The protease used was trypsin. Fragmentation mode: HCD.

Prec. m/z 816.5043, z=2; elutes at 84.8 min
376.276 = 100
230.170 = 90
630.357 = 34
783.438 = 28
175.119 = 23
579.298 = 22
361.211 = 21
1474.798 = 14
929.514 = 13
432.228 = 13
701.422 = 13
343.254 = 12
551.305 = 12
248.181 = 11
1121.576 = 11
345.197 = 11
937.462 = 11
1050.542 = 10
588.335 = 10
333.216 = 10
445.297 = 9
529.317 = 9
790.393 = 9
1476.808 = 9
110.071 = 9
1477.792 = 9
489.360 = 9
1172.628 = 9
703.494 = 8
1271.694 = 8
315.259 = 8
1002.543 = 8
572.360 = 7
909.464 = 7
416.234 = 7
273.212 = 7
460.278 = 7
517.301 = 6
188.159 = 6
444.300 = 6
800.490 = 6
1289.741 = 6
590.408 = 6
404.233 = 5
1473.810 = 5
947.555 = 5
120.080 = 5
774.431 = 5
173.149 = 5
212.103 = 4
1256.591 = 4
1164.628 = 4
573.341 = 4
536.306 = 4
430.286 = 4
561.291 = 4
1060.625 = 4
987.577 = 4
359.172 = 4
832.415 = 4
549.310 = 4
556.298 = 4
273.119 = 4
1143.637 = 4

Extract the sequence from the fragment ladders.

Precursor m/z 816.5043, charge 2+, neutral mass 1630.994 Da.

Take water plus a proton (19.018) as the start and read the y series from the C-terminus:
y1 376.276: +357.258 = K(+229.16)
y2 489.360: +113.084 = L/I
y3 590.408: +101.048 = T
y4 703.494: +113.086 = L/I
y6 947.555: +244.061 = perhaps D + E (order unknown)
y? 1289.741: +342.186 = perhaps R + W (order unknown)
Between the last y ion and the whole peptide (MH+): 342.26 = L/I with the terminal +229.16

Take a proton (1.007) as the start and read the b series from the N-terminus:
b1 343.254: +342.247 = L/I with the terminal +229.16
b2 444.300: +101.046 = T
b3 572.360: +128.060 = Q
b? 929.514: +357.154 = a stretch of undetermined residues
b? 1143.637: +214.123 = perhaps L/I + T (order unknown)
Step from the last b ion to MH+ less water: 470.35 = perhaps K(+229.16) + L/I (order unknown)

Given the precursor mass, the b ion at 572.360 and the y ion at 947.555 break bonds that are 113.09 apart: L/I

Partial sequence: [TMT6plex]-LTQL[244.061]LTLK[TMT6plex]. I and L are not distinguished.

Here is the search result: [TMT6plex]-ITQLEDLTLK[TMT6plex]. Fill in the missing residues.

Gap 244.061 -> ED (244.070)
Calculated mass 1630.991 Da; observed 1630.994 Da.

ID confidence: very high
Peak labels: y1 376.276, whole tag 230.170, b6 929.514, b1 343.254, y2 489.360, y4 703.494, a1 315.259, b3 572.360, b2 444.300, y9 1289.741, y3 590.408, y6 947.555, b8 1143.637